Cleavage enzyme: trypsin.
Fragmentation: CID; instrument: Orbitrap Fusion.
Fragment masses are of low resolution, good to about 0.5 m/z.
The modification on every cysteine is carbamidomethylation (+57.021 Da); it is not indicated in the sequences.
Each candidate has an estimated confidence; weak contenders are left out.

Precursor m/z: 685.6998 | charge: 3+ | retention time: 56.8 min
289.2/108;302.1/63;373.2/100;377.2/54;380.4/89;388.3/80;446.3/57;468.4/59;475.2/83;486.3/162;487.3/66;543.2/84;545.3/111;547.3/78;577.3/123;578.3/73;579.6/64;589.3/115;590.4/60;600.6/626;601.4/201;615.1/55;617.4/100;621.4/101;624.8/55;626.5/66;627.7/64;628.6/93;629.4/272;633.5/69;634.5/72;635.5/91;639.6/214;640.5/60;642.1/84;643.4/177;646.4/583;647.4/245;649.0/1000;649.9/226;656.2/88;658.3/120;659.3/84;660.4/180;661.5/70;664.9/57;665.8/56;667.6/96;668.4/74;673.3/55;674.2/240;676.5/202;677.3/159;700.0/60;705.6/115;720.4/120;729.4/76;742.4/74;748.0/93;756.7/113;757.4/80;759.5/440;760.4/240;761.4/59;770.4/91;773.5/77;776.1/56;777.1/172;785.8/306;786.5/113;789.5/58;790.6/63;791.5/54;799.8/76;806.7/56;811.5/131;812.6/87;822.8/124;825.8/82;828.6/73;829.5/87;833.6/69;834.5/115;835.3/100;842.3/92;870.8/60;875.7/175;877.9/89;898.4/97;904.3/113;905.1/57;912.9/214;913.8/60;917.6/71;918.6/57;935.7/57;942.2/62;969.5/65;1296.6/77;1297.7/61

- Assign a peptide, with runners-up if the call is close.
  TEAAIGGGLGAAGGNVIGNSVGGR
Chance of being right: 99%

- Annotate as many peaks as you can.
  [(289.2, "y3"), (302.1, "b3"), (373.2, "b4"), (380.4, "y8(2+)"), (388.3, "y4"), (468.4, "b5-H2O"), (475.2, "y5"), (486.3, "b5"), (487.3, "b5 M+1"), (543.2, "b6"), (589.3, "y6"), (600.6, "b7"), (615.1, "y14(2+)"), (629.4, "y7-NH3 or a8"), (643.4, "y15(2+)"), (646.4, "y7"), (647.4, "y7 M+1"), (649.0, "b16(2+)"), (700.0, "y16(2+)"), (705.6, "b17(2+)"), (759.5, "y8"), (760.4, "y8 M+1"), (770.4, "b9"), (785.8, "y19(2+)"), (834.5, "b20(2+)"), (842.3, "y20(2+)"), (877.9, "y21(2+)"), (898.4, "b11"), (912.9, "y22(2+) or b22(2+)"), (969.5, "b12"), (1296.6, "b16"), (1297.7, "b16 M+1")]

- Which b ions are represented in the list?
  b3, b4, b5, b6, b7, b9, b11, b12, b16, b17 and b20.

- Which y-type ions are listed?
  y3, y4, y5, y6, y7, y8, y14, y15, y16, y19, y20 and y21.